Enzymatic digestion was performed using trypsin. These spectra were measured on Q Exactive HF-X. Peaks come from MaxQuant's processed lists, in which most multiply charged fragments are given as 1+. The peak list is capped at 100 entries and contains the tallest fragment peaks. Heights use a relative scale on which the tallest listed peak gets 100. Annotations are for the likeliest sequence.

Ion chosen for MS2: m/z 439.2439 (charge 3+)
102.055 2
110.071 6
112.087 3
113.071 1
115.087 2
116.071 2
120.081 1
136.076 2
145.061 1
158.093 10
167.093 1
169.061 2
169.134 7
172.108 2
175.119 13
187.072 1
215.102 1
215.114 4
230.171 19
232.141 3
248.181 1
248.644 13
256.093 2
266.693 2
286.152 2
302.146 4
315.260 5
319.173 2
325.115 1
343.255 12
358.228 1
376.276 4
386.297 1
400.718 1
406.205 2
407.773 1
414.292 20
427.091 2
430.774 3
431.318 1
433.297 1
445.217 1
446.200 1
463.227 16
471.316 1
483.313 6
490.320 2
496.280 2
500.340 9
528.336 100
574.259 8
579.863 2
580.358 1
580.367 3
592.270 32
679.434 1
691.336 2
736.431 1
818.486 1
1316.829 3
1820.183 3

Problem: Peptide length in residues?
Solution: The peptide has 11 residues.

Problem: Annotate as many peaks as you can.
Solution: y1 175.119 | y2 232.141 | y3 319.173 | y4 406.205 | y5 463.227 | y6 592.270 | y7 691.336 | b1 343.255 | b2 414.292 | b3 528.336 | y1-17 158.093 | y2-17 215.114 | y3-17 302.146 | y5-18 445.217 | y5-17 446.200 | y6-18 574.259 | a1 315.260 | a2 386.297 | a3 500.340 | internal GS 145.061 | internal EG-18 169.061 | internal EG 187.072 | immonium E 102.055 | immonium R-17 112.087 | tag ion 230.171

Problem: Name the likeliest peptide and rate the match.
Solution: [+229.1629]-IANPVEGSSGR
Certainty: 0.99
Next best: n/a